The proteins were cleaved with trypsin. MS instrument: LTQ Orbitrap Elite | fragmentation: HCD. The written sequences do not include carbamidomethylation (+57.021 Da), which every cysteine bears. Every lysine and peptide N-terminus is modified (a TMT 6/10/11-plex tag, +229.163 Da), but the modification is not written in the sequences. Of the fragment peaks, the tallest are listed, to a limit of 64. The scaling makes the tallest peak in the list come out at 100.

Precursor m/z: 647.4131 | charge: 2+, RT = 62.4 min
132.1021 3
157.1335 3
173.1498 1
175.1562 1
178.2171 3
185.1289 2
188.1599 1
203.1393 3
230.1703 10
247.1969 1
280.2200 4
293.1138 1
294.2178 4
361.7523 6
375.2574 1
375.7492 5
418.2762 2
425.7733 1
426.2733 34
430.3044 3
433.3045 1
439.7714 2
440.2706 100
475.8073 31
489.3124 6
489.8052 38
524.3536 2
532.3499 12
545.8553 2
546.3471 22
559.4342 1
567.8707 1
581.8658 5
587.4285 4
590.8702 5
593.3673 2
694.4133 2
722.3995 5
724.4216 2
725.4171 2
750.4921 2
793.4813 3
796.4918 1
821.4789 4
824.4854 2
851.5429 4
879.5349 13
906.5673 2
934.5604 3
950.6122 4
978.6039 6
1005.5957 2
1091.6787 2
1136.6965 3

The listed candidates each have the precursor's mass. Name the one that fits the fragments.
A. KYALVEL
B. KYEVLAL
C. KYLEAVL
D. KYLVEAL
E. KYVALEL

The peptide is KYEVLAL (B).

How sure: firm
Fragment annotation: 132.1021 y1, 185.1289 y2-H2O, 203.1393 y2, 230.1703 intact tag, 489.8052 b4 2+, 546.3471 b5 2+, 559.4342 a1, 581.8658 b6 2+, 587.4285 b1, 750.4921 b2, 851.5429 a3, 879.5349 b3, 950.6122 a4, 978.6039 b4, 1091.6787 b5